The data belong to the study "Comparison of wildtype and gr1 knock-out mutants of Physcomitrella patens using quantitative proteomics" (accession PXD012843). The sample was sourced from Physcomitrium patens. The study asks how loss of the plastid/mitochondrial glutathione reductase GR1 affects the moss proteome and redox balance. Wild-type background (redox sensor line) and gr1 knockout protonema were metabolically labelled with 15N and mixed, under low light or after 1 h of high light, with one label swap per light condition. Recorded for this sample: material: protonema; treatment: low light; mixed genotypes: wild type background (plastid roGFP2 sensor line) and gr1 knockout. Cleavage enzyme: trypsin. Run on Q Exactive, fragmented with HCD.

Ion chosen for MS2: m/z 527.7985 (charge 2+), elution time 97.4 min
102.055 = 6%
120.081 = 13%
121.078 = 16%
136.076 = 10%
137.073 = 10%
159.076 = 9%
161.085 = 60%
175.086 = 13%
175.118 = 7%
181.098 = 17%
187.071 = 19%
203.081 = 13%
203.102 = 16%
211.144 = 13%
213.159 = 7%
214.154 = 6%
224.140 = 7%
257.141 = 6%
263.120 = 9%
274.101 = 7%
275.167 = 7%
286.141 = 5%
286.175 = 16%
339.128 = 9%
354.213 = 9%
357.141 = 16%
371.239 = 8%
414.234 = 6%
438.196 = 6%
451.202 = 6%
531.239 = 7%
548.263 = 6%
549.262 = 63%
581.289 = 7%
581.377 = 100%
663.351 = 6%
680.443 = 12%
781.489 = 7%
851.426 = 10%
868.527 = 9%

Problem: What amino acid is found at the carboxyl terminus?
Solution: That is arginine (R).

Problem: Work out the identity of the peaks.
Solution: 175.118 is y1; 371.239 is y3; 581.377 is y5; 680.443 is y6; 781.489 is y7; 868.527 is y8; 187.071 is b2; 274.101 is b3; 354.213 is y3-NH3; 357.141 is b4-H2O; 159.076 is a2; 102.055 is immonium E

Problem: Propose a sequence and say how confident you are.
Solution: GESTVPLPVR 99%

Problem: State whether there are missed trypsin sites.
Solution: Missed sites: 0.

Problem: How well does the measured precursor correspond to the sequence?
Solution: Calc. m/z 527.7982, error +0.6 ppm.

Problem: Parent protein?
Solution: FAD-binding FR-type domain-containing protein (LOC112278480, A0A2K1IAC8), residues 42 to 51.

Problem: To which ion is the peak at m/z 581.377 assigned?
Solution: The peak at m/z 581.377 is y5: the last 5 residues (PLPVR), charge 1+.